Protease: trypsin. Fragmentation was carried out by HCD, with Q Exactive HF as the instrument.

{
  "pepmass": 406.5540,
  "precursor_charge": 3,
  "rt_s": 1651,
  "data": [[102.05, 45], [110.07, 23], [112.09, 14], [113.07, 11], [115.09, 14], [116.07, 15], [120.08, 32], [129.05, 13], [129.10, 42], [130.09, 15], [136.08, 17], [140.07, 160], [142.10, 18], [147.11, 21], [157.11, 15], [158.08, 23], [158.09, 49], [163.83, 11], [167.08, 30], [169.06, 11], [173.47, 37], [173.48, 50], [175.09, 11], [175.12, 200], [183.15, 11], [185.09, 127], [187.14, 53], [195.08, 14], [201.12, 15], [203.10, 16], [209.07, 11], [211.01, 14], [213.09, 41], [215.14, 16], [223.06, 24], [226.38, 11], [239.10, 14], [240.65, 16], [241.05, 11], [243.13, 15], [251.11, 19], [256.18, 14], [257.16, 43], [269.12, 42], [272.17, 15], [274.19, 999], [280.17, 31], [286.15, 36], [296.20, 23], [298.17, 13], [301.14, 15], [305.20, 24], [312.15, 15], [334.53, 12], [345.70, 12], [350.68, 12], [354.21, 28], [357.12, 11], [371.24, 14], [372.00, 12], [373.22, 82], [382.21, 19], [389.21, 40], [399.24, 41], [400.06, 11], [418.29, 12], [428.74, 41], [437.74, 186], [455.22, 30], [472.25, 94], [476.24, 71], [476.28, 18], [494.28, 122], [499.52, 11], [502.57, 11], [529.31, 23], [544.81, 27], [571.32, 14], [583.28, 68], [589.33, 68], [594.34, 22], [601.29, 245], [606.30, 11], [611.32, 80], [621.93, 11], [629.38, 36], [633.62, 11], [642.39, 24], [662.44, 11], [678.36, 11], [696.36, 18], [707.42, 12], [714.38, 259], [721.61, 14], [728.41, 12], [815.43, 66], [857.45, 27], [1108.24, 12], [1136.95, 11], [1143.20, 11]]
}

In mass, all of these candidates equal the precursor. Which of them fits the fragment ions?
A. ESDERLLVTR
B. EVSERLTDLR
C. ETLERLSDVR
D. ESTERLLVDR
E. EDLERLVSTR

The answer is C.

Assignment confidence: 99%
Fragment assignments: [(102.05, "a1"), (112.09, "immonium R-NH3"), (157.11, "y1-H2O"), (158.09, "y1-NH3"), (175.12, "y1"), (187.14, "int TL-CO"), (201.12, "int LS"), (203.10, "a2"), (213.09, "b2-H2O"), (215.14, "int TL"), (243.13, "int LE"), (256.18, "y2-H2O"), (257.16, "y2-NH3"), (274.19, "y2"), (286.15, "int ER"), (373.22, "y6++"), (389.21, "y3"), (399.24, "int LER"), (428.74, "y7-H2O++"), (437.74, "y7++"), (472.25, "int RLSD"), (476.24, "y4"), (494.28, "y8++"), (544.81, "y9++"), (571.32, "y5-H2O"), (589.33, "y5"), (611.32, "b5-H2O"), (728.41, "y6-NH3"), (857.45, "y7-NH3")]